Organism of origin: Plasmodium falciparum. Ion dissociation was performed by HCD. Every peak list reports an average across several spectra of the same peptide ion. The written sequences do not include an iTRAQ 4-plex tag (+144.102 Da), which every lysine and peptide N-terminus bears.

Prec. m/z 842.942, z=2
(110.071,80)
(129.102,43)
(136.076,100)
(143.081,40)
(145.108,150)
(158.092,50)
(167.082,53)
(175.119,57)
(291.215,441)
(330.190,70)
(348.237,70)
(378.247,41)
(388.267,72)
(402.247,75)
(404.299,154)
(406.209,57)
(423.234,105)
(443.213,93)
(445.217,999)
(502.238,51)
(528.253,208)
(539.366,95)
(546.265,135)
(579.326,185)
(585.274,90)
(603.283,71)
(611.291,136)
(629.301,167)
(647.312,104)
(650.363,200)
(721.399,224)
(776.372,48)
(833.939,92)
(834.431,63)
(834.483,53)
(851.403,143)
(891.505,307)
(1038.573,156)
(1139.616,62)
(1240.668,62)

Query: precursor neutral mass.
With 1.00728 as the proton mass, (m/z − 1.00728) × 2 = 1683.869 Da.

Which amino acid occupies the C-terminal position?
It is arginine (R).

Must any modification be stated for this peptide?
No, there is none to report.

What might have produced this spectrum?
ANDTTFGLAAGVFTR
Probability: 99%
Other contenders: none

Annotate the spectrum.
- 175.119: y1
- 423.234: y3
- 579.326: y5
- 650.363: y6
- 721.399: y7
- 834.483: y8
- 891.505: y9
- 1038.573: y10
- 1139.616: y11
- 1240.668: y12
- 330.190: b2
- 445.217: b3
- 546.265: b4
- 647.312: b5
- 851.403: b7
- 158.092: y1-17
- 406.209: y3-17
- 528.253: b4-18
- 629.301: b5-18
- 776.372: b6-18
- 833.939: precursor-18^2
- 834.431: precursor-17^2
- 143.081: internal-AA
- 145.108: whole tag

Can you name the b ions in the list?
b2, b3, b4, b5 and b7.

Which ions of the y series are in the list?
y1, y3, y5, y6, y7, y8, y9, y10, y11 and y12.